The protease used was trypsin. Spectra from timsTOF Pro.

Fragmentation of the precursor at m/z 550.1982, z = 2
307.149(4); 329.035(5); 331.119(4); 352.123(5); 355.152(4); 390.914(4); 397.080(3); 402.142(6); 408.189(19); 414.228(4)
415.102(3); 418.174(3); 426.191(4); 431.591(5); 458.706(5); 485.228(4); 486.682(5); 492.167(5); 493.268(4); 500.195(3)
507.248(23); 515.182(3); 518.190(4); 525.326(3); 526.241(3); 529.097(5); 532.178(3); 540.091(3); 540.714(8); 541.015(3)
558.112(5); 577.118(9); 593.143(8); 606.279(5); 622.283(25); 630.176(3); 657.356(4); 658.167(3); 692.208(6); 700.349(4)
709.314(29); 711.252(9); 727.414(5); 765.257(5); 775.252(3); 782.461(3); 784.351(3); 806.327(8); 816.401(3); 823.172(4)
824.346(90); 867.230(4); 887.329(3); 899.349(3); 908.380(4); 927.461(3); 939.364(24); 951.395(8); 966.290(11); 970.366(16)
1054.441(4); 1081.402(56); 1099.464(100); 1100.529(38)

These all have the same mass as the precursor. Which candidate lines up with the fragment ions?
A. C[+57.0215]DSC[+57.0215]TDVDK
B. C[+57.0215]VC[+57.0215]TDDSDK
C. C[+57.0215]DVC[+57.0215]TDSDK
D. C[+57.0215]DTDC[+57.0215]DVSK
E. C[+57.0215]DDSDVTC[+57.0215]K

E (C[+57.0215]DDSDVTC[+57.0215]K). Matching b and y ions: 2 for A, 1 for B, 2 for C, 2 for D and 8 for E.

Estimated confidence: very high, 99%
Matched peaks: 307.149 is y2+ | 408.189 is y3+ | 507.248 is y4+ | 593.143 is b5+ | 622.283 is y5+ | 692.208 is b6+ | 709.314 is y6+ | 775.252 is b7-H2O+ | 806.327 is y7-H2O+ | 824.346 is y7+ | 939.364 is y8+